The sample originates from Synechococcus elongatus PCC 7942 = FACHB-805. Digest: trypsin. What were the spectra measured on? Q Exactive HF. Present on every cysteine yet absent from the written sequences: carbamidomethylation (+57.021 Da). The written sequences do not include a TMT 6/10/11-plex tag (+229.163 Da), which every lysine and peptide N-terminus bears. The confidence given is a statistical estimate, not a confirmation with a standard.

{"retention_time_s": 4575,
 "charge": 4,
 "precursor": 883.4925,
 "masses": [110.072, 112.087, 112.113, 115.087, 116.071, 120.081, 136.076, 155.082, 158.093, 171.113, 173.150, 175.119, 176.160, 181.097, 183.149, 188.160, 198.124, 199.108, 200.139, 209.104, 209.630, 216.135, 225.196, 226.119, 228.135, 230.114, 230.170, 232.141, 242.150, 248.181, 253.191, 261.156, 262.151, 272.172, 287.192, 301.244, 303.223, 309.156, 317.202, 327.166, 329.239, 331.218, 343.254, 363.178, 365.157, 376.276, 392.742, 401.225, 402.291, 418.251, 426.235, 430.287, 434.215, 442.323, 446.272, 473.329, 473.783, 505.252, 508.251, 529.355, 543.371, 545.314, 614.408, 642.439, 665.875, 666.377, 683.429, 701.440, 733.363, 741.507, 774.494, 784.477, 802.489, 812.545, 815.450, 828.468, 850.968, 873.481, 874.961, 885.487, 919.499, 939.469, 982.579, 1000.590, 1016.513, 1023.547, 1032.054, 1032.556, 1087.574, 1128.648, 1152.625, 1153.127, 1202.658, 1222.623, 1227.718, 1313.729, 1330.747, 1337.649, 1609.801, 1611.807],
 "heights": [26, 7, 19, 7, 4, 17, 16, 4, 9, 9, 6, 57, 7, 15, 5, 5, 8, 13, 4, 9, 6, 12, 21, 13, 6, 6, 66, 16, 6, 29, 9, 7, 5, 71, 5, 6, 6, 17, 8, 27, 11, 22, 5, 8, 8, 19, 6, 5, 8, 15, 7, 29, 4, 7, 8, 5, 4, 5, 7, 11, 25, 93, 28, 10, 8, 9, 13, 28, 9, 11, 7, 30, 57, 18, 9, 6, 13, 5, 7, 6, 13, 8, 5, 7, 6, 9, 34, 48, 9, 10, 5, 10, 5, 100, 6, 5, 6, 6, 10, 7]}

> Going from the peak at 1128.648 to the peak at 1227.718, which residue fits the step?
With a residue mass of 99.068, valine (V) matches the gap of 99.070.

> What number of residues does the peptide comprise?
31 residues.

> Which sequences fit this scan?
SLLASTPTQVLQPQHAALDLAITGLQTDSRR, 0.99

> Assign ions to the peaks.
immonium H at 110.072, immonium R-NH3 at 112.087, y1-NH3 at 158.093, y1 at 175.119, y3^2+ at 209.630, whole tag at 230.170, y5-NH3^2+ at 309.156, b1 at 317.202, internal PTQ at 327.166, y2 at 331.218, internal PQH at 363.178, y3-NH3 at 401.225, a2 at 402.291, y3 at 418.251, internal PTQV at 426.235, b2 at 430.287, internal PQHA at 434.215, internal PQHAA at 505.252, b3 at 543.371, b4 at 614.408, y12^2+ at 665.875, y12^2+ isotope at 666.377, b5-H2O at 683.429, b5 at 701.440, a6 at 774.494, b6-H2O at 784.477, b6 at 802.489, y15^2+ at 815.450, y16^2+ at 850.968, y17^2+ at 919.499, b8-H2O at 982.579, b8 at 1000.590, y9-NH3 at 1016.513, y19-NH3^2+ at 1023.547, y19^2+ at 1032.054, y19^2+ isotope at 1032.556, y20-NH3^2+ at 1087.574, b9 at 1128.648, y21^2+ at 1152.625, y21^2+ isotope at 1153.127, b10 at 1227.718, y12-NH3 at 1313.729, y12 at 1330.747
Likely interfering peptide: VLSIVAAPPALQK (2+), giving y1 at 376.276, b2 at 442.323, b3 at 529.355, b4 at 642.439, b5 at 741.507, b6 at 812.545